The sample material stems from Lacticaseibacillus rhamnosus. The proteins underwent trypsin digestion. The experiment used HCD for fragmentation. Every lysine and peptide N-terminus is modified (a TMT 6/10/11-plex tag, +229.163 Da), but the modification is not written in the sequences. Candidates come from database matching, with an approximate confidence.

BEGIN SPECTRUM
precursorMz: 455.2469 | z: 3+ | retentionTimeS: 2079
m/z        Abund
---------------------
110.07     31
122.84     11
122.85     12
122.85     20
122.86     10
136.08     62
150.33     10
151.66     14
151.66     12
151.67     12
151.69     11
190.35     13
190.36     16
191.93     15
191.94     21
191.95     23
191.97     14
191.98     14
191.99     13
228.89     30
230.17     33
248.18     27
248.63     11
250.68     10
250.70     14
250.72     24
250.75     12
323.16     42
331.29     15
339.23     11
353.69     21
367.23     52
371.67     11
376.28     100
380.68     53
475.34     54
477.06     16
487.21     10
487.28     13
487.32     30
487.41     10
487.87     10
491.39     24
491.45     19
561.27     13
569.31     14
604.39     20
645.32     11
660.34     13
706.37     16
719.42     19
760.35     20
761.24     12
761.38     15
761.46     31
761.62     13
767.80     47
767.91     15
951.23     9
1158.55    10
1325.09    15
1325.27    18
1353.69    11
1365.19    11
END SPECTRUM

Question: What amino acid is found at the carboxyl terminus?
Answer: K (lysine).

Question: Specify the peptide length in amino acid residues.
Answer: The peptide has 7 residues.

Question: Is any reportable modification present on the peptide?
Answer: No, none to report.

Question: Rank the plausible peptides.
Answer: HYDDEVK
Chance of being right: 98%
Alternatives: none close

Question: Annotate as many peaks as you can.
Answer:
y(1)	376.28
y(2)	475.34
y(3)	604.39
y(4)	719.42
b(1)	367.23
b(3)	645.32
b(3)^2	323.16
b(4)	760.35
b(4)^2	380.68
b(4)-H2O^2	371.67
a(1)	339.23
imm(H)	110.07
imm(Y)	136.08
cleaved tag	230.17

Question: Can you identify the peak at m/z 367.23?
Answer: m/z: 367.23 | Ion: b(1) | Description: the first residue (H), charge 1+

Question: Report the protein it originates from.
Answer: asparagine synthase (glutamine-hydrolyzing) (asnB, A0AAP8J0J7), residues 461 to 467.

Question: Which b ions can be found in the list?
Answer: b1, b3 and b4.

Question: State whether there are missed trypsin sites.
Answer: None.